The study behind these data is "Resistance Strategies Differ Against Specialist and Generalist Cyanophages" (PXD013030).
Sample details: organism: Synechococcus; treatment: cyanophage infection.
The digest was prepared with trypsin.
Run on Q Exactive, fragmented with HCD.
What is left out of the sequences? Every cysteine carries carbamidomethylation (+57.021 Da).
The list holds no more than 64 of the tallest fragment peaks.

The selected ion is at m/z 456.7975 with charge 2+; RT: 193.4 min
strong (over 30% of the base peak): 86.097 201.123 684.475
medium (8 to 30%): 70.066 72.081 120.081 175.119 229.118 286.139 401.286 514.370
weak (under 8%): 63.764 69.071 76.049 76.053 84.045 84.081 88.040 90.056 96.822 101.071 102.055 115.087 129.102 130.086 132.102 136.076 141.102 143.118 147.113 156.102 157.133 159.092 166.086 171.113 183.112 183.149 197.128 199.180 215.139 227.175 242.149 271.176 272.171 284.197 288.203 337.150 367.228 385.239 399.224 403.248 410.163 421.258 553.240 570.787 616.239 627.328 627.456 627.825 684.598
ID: DLGLLLLR
Estimated probability: 99%
Other candidates: nothing close
PTMs: none | Molecular formula: C42H77N11O11 | Theoretical neutral mass: 911.5804 Da | Intensity explained: 75% | Bonds covered: 6 of 7 | Measured neutral mass: 911.580 Da | Residues the ladder does not order: D1-L2
Explained peaks: a2 201.123 | immonium L/I 86.097 | y6 684.475 | y4 514.370 | b3 286.139 | b2 229.118 | y1 175.119 | y3 401.286 | y5 627.456 | internal LL-CO 199.180 | y2 288.203 | internal LG-CO 143.118 | internal LG 171.113 | a1 88.040 | internal LGL 284.197 | internal LL 227.175 | y2-NH3 271.176 | b4 399.224